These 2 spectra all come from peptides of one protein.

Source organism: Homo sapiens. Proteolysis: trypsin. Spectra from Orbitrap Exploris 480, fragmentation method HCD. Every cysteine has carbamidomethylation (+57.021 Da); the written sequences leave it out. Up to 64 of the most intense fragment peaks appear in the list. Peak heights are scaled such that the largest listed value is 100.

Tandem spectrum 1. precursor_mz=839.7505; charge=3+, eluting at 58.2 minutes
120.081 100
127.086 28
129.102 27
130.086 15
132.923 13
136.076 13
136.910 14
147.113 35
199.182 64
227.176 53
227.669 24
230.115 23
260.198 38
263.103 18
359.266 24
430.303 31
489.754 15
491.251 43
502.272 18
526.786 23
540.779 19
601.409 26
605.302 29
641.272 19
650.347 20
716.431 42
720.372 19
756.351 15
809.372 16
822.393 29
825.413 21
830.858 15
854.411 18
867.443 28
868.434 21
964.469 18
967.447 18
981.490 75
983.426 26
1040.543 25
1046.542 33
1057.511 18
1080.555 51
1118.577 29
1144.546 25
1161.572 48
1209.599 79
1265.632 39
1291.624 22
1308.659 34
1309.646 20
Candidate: ILNNGHAFNVEFDDSQDK(carb)AVLK
P(correct): 0.90
Fragment assignments: 120.08 [immonium F], 129.10 [y1-H2O], 130.09 [y1-NH3], 147.11 [y1], 199.18 [a2], 227.18 [b2], 260.20 [y2], 263.10 [internal FD], 359.27 [y3], 430.30 [y4], 491.25 [b9(2+)], 540.78 [b10(2+)], 601.41 [y5], 605.30 [b11(2+)], 716.43 [y6], 720.37 [b7], 867.44 [b8], 964.47 [b9-NH3], 981.49 [b9], 1046.54 [y9], 1080.56 [b10], 1144.55 [y10-NH3], 1161.57 [y10], 1209.60 [b11], 1291.62 [y11-NH3], 1308.66 [y11]

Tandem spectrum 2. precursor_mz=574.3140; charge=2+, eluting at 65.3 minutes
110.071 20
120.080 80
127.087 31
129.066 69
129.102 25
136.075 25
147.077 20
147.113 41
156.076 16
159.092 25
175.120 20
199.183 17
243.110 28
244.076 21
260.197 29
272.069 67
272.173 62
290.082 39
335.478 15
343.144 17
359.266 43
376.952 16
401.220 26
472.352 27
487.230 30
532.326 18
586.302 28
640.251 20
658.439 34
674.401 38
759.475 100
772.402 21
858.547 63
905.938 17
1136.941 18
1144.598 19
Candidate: ECVTWIVLK
P(correct): 0.99
Fragment assignments: 129.10 [y1-H2O], 147.11 [y1], 159.09 [immonium W], 260.20 [y2], 272.07 [b2-H2O], 290.08 [b2], 359.27 [y3], 401.22 [internal TWI], 472.35 [y4], 759.48 [y6], 858.55 [y7]

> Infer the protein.
Carbonic anhydrase 2 (CA2, P00918).

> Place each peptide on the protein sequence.
ILNNGHAFNVEFDDSQDKAVLK (59-80), ECVTWIVLK (204-212).

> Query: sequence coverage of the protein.
The covered part amounts to 31 of 260 residues (12%).